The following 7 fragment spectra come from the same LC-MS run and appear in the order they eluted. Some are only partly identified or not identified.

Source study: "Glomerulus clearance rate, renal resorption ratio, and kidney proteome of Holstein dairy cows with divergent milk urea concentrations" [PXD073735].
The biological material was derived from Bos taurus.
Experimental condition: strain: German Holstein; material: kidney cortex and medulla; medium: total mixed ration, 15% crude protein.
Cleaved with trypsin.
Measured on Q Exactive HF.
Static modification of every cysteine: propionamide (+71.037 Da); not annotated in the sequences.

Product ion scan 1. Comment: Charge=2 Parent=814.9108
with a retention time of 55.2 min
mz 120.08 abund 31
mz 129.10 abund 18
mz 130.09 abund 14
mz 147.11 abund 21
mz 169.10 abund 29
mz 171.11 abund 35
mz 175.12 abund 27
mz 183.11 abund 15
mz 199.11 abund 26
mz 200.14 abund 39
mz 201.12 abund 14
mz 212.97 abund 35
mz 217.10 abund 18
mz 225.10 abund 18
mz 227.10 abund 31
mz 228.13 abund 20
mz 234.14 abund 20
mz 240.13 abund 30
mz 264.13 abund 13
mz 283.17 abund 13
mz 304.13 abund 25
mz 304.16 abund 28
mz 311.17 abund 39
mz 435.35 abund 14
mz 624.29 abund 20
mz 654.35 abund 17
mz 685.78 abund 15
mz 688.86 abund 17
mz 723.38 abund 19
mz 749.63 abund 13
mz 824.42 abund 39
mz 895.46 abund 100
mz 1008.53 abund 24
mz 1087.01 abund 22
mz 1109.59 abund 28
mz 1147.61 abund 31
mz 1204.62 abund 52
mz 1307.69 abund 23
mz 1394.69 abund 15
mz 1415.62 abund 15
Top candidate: FSSPTTIATVM(diox)NLSK
P(correct): 0.85
Other possibilities: anything else, 0.15
Share of listed intensity explained: 58%
Bonds covered: 10 of 14
Measured neutral mass: 1627.807 Da
Identified fragments: {"120.08": "imm(F)", "129.10": "y1-H2O", "130.09": "y1-NH3", "147.11": "y1", "171.11": "int PT-CO", "183.11": "int TV-H2O", "199.11": "int PT", "200.14": "int NL-CO", "201.12": "int TV", "217.10": "b2-H2O", "228.13": "int NL", "234.14": "y2", "304.13": "b3-H2O", "624.29": "y5", "654.35": "y12^2", "688.86": "y13-H2O^2", "723.38": "y6", "824.42": "y7", "895.46": "y8", "1008.53": "y9", "1109.59": "y10", "1307.69": "y12", "1394.69": "y13"}

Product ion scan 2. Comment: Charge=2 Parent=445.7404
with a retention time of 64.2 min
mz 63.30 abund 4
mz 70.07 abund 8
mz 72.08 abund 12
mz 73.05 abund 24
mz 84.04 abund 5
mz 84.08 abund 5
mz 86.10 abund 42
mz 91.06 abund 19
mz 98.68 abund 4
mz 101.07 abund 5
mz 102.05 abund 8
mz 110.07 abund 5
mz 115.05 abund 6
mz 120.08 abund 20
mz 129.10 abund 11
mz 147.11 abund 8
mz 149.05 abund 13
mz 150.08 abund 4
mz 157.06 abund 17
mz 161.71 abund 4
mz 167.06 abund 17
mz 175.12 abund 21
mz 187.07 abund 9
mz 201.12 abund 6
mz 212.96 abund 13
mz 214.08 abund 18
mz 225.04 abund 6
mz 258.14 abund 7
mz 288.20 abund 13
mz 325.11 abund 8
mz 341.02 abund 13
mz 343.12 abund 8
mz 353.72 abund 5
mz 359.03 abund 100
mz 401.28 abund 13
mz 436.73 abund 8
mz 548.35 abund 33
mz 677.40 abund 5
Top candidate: (fo)-AGGEFLLR
P(correct): 0.90
Other possibilities: none
Share of listed intensity explained: 41%
Bonds covered: 6 of 7
Measured neutral mass: 889.466 Da
Identified fragments: {"84.04": "imm(E-H2O)", "86.10": "imm(L/I)", "102.05": "imm(E)", "120.08": "imm(F)", "157.06": "b2", "175.12": "y1", "214.08": "b3", "288.20": "y2", "325.11": "b4-H2O", "343.12": "b4", "401.28": "y3", "436.73": "precursor-H2O^2", "548.35": "y4", "677.40": "y5"}

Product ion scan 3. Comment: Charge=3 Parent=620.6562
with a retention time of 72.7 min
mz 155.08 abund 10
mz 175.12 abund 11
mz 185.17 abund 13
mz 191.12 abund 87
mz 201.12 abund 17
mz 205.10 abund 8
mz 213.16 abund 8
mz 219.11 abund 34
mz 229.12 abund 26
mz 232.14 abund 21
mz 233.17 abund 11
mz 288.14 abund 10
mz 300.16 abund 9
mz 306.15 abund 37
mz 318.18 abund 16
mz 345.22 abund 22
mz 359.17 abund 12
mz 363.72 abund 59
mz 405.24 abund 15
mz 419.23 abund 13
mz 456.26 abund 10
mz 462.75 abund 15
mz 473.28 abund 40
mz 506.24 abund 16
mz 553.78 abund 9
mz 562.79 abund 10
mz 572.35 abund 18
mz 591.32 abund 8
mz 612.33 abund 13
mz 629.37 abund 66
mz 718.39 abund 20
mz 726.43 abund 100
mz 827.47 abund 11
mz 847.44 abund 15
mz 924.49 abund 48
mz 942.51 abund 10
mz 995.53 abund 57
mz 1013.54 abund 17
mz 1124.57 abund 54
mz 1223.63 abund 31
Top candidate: AFTGFIVEAD(-h2o)TPGVQIGR
P(correct): 0.45
Other possibilities: AFTGFIVEADT(-h2o)PGVQIGR, 0.30; AFTGFIVE(-h2o)ADTPGVQIGR, 0.15
Measured neutral mass: 1858.947 Da
Identified fragments under the best match: {"155.08": "int PG", "175.12": "y1", "185.17": "int IV-CO", "191.12": "a2", "201.12": "int VE-CO", "205.10": "int GF", "213.16": "int IV", "219.11": "b2", "229.12": "int VE", "232.14": "y2", "288.14": "int FTG-H2O", "300.16": "int VEA", "306.15": "int FTG", "318.18": "int GFI", "345.22": "y3", "359.17": "b4-H2O", "363.72": "y7^2", "405.24": "y8-H2O^2", "419.23": "int TGFI", "456.26": "y4-NH3", "462.75": "y9^2", "473.28": "y4", "506.24": "b5-H2O", "553.78": "y11-H2O^2", "562.79": "y11^2", "572.35": "y5", "612.33": "y12^2", "629.37": "y6", "718.39": "b7-H2O", "726.43": "y7", "827.47": "y8", "847.44": "b8-H2O", "924.49": "y9", "995.53": "y10", "1124.57": "y11", "1223.63": "y12"}

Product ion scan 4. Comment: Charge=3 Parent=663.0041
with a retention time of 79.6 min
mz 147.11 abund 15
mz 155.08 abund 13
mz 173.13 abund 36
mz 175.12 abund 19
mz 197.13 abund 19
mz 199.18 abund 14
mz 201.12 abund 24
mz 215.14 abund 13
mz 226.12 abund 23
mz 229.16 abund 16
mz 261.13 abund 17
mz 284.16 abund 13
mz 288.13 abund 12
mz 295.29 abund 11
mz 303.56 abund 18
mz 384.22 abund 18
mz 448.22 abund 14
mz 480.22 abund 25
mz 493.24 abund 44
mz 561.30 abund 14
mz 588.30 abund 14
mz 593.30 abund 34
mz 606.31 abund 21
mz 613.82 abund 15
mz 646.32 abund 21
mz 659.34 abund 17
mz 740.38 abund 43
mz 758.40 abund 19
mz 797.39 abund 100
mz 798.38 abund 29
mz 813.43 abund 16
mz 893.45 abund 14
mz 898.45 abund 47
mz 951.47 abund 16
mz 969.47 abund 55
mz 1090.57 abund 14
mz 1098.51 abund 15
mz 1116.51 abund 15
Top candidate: LSTAQSAVLM(ox)ATGFIW(diox)SR
P(correct): 0.85
Other possibilities: anything else, 0.15
Share of listed intensity explained: 60%
Bonds covered: 12 of 17
Measured neutral mass: 1985.990 Da
Identified fragments: {"173.13": "a2", "175.12": "y1", "201.12": "b2", "261.13": "int LM(ox)", "284.16": "b3-H2O", "480.22": "y3", "588.30": "b6", "593.30": "y4", "606.31": "y10-H2O^2", "659.34": "b7", "740.38": "y5", "758.40": "b8", "797.39": "y6", "898.45": "y7", "951.47": "y8-H2O", "969.47": "y8", "1098.51": "y9-H2O", "1116.51": "y9"}

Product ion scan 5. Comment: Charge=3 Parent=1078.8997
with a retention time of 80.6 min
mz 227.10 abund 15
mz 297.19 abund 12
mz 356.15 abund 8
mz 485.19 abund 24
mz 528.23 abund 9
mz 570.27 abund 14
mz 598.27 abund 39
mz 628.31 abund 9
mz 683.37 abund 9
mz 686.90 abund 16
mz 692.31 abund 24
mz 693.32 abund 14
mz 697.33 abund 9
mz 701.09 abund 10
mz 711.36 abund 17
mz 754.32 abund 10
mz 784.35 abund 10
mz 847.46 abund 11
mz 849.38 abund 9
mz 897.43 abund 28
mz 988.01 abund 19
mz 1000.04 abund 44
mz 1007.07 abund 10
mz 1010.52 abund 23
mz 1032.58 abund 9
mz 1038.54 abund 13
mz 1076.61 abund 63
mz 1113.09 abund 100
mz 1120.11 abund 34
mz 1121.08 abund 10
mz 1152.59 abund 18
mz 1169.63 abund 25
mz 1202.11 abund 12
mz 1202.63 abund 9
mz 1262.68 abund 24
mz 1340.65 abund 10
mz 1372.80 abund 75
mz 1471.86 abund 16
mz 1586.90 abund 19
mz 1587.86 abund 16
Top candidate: IPE(me)DEIWLPEPESVDVPAKPITTTFLQR
P(correct): 0.20
Other possibilities: IPEDE(me)IWLPEPESVDVPAKPITTTFLQR, 0.20; anything else, 0.60
Measured neutral mass: 3233.677 Da
Identified fragments under the best match: {"227.10": "int PE", "297.19": "int PAK", "356.15": "int PE(me)D", "485.19": "int PE(me)DE", "528.23": "int PESVD", "598.27": "b5", "683.37": "a6", "686.90": "y12^2", "711.36": "b6", "784.35": "int PE(me)DEIW", "897.43": "b7", "1000.04": "y18^2", "1010.52": "b8", "1076.61": "y9", "1113.09": "y20^2", "1169.63": "y21^2", "1262.68": "y22^2", "1372.80": "y12", "1471.86": "y13", "1586.90": "y14"}

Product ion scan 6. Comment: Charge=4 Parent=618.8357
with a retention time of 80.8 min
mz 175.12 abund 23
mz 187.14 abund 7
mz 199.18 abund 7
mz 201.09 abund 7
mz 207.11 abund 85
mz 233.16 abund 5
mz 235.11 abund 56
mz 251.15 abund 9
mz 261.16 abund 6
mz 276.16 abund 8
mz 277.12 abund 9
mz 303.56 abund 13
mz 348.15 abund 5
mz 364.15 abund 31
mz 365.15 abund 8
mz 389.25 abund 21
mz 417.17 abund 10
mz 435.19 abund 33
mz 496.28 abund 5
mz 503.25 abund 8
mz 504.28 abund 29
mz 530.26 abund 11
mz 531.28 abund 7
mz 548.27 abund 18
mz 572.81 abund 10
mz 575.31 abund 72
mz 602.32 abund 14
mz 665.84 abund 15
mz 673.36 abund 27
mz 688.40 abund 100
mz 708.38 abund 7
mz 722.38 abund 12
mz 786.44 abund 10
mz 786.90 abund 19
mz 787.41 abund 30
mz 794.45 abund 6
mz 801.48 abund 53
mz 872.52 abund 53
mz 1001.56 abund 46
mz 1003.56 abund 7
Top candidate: HLSLLHTGLGDEGLELLAAQLDR with an M+1 precursor
P(correct): 0.90
Other possibilities: none
Share of listed intensity explained: 19%
Bonds covered: 9 of 22
Measured neutral mass: 2471.314 Da (M+1 peak)
Identified fragments: {"175.12": "y1", "251.15": "b2", "572.81": "b11^2", "602.32": "y5", "665.84": "b13^2", "673.36": "y6", "722.38": "b14^2", "786.44": "y7", "786.90": "b15^2", "787.41": "b15^2 iso1"}

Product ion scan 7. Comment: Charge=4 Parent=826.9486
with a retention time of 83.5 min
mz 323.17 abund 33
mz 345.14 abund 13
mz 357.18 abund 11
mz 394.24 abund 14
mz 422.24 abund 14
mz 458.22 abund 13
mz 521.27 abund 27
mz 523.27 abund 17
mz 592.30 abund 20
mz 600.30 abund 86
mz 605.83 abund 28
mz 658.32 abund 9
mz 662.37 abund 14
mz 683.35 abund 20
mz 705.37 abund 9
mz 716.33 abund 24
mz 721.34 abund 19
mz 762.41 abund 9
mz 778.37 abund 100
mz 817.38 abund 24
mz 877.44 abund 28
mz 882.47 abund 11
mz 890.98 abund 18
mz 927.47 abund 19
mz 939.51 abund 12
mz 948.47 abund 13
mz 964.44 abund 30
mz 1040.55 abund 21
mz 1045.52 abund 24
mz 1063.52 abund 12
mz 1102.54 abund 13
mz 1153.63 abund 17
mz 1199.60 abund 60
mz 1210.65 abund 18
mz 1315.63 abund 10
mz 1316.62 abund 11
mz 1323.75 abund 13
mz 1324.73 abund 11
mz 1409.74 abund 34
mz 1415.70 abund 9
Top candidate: VRGPDSAPFLLGLLTNELPLPGPAVGEASTSAR with an M+2 precursor
P(correct): 0.95
Other possibilities: none
Share of listed intensity explained: 80%
Bonds covered: 17 of 32
Measured neutral mass: 3303.765 Da (M+2 peak)
Identified fragments: {"323.17": "int PGPA", "345.14": "int TNE", "357.18": "int NEL", "422.24": "int PGPAV", "458.22": "int LTNE", "521.27": "y5", "523.27": "y11^2", "592.30": "y6", "600.30": "y13^2", "605.83": "b12^2", "662.37": "b13^2", "683.35": "b7", "705.37": "y15^2", "721.34": "y7", "778.37": "y8", "877.44": "y9", "882.47": "b17-NH3^2", "890.98": "b17^2", "927.47": "b9", "948.47": "y10", "1040.55": "b10", "1045.52": "y11", "1102.54": "y12", "1153.63": "b11", "1199.60": "y13", "1210.65": "b12", "1323.75": "b13", "1409.74": "y15"}